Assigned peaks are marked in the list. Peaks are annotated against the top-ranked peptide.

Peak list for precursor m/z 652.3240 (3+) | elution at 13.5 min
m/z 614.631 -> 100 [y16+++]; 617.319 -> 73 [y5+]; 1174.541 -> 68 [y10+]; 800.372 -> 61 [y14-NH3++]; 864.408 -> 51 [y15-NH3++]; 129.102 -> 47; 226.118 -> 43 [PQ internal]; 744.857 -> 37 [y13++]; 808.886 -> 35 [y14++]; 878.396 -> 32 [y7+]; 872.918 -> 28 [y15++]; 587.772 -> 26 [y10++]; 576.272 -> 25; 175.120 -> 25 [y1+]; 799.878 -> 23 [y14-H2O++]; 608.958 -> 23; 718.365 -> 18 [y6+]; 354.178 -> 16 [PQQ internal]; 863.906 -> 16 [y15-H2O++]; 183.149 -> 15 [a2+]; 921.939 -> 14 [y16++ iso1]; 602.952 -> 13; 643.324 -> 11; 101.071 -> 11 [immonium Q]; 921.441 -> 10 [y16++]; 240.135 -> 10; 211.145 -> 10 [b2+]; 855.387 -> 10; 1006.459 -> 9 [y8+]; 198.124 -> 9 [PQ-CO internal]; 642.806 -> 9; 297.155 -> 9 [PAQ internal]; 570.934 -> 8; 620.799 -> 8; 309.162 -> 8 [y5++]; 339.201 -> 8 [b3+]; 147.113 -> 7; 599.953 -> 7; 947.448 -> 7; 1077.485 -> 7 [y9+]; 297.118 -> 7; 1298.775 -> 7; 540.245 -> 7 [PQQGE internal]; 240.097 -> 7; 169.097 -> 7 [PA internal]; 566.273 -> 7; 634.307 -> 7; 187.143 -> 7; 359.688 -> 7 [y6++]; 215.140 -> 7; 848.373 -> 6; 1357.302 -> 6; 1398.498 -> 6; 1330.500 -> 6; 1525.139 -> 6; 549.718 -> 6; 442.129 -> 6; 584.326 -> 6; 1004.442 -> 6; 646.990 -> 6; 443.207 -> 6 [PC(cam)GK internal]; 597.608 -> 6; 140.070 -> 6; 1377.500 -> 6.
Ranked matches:
1. LPQQGEKPAQC(cam)TPC(cam)GKR	almost certain
Chemical formula: C80H135N27O26S2; Precursor mass error: -0.6 ppm; Explained intensity: 71%; Cleavages seen: 11 of 16; Stretches of unproven order: G5-K7, P13-K16

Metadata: Sample details: run type: standard. These are HCD spectra. Origin: chemical peptide synthesis.